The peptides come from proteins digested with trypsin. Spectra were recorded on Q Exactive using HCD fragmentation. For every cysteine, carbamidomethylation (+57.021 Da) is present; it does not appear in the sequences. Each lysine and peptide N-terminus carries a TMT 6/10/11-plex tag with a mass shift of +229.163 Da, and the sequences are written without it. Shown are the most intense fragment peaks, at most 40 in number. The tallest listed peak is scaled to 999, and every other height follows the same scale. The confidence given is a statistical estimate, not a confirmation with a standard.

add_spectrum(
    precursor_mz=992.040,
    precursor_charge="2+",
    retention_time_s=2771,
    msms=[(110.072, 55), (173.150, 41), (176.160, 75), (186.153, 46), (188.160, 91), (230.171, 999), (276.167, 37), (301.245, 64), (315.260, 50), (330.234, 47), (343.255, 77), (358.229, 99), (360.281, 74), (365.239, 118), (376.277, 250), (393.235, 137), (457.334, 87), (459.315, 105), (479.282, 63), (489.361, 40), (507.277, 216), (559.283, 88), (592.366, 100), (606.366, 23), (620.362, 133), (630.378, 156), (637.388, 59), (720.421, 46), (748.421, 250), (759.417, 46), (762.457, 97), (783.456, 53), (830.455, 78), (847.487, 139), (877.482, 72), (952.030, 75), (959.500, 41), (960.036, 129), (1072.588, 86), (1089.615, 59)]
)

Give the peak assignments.
tag ion at 230.171 | a1 at 365.239 | y1 at 376.277 | b1 at 393.235 | y2-CH4SO at 459.315 | a2 at 479.282 | b2 at 507.277 | a3 at 592.366 | b3 at 620.362 | y4-CH4SO at 630.378 | a4 at 720.421 | b4 at 748.421 | y5-CH4SO at 759.417 | b5-NH3 at 830.455 | b5 at 847.487 | y7-CH4SO at 959.500 | parent-CH4SO^2 at 960.036 | b7-NH3 at 1072.588 | b7 at 1089.615

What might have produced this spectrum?
1) YNLQVLEAEGNM(ox)K: near certain

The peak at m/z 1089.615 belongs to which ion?
The m/z 1089.615 peak is b7, meaning the first 7 residues (YNLQVLE), charge 1+.